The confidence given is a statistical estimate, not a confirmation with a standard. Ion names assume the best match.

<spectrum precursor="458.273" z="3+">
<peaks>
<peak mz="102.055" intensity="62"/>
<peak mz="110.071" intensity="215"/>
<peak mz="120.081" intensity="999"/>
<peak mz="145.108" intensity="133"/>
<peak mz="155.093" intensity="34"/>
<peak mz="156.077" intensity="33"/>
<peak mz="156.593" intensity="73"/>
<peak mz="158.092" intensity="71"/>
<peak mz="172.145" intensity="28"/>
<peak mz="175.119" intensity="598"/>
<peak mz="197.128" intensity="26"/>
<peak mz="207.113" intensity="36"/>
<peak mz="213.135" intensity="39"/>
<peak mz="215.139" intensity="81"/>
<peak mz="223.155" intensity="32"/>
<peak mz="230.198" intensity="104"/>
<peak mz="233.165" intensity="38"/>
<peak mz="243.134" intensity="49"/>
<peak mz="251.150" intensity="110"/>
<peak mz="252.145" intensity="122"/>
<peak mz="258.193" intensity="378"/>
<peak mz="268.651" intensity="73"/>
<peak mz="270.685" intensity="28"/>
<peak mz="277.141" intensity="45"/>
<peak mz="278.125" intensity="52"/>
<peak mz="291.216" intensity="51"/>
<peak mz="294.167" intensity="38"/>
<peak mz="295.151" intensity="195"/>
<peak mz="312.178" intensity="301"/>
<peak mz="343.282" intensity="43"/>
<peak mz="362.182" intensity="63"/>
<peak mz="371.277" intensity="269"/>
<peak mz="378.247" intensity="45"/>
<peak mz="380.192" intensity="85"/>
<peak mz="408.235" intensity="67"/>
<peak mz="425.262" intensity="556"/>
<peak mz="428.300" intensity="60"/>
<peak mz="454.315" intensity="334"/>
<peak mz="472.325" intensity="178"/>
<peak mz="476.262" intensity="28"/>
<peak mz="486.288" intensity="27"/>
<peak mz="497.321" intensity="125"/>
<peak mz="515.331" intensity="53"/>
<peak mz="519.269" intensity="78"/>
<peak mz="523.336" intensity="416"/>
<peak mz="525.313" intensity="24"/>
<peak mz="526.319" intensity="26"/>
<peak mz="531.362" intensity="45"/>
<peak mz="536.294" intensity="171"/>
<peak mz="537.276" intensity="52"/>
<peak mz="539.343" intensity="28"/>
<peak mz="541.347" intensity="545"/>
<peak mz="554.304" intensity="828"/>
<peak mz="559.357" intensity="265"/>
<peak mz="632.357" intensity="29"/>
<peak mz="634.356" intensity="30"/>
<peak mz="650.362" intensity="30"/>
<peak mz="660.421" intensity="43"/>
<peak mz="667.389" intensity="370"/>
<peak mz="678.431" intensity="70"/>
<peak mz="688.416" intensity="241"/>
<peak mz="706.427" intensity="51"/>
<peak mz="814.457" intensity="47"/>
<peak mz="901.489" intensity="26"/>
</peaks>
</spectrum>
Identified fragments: 120.081 (immonium F), 554.304 (y4), 175.119 (y1), 425.262 (y3), 541.347 (b4-H2O), 258.193 (b1), 667.389 (y5), 454.315 (b3-H2O), 312.178 (y2), 371.277 (b2), 559.357 (b4), 688.416 (b5-H2O), 110.071 (immonium H), 295.151 (y2-NH3), 472.325 (b3), 536.294 (y4-H2O), 145.108 (tag ion), 251.150 (int(LH)), 230.198 (a1), 380.192 (int(ELH)), 215.139 (int(IT)), 268.651 (y4-H2O(2+)), 156.593 (y2(2+)), 158.092 (y1-NH3), 678.431 (a5), 408.235 (y3-NH3), 362.182 (int(ELH-H2O)), 102.055 (immonium E), 537.276 (y4-NH3), 706.427 (b5), 243.134 (int(LE)), 814.457 (y6), 531.362 (a4), 343.282 (a2), 213.135 (y3(2+)), 294.167 (y2-H2O), 223.155 (int(LH-CO)), 650.362 (y5-NH3), 197.128 (int(IT-H2O)), 901.489 (y7)
Putative IDs: {"(itraq4)-LITSFLELHR": "99%"}
PTMs: an iTRAQ 4-plex tag on the N-terminus; Chemical formula: C61[13C]3H105N16[15N]O16; Matched intensity: 84%; Bonds covered: 9 of 9; Protein: Cytochrome b-245 chaperone 1 (Cybc1, Q3TYS2); Position in protein: 156-165; Protein's organism: Mus musculus

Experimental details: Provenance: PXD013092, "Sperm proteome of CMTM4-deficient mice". The sample was prepared from Mus musculus. Recorded for this sample: material: sperm; itraq mix: Cmtm4 knockout and wild type. The proteins were cleaved with trypsin. Spectra were acquired on Q Exactive.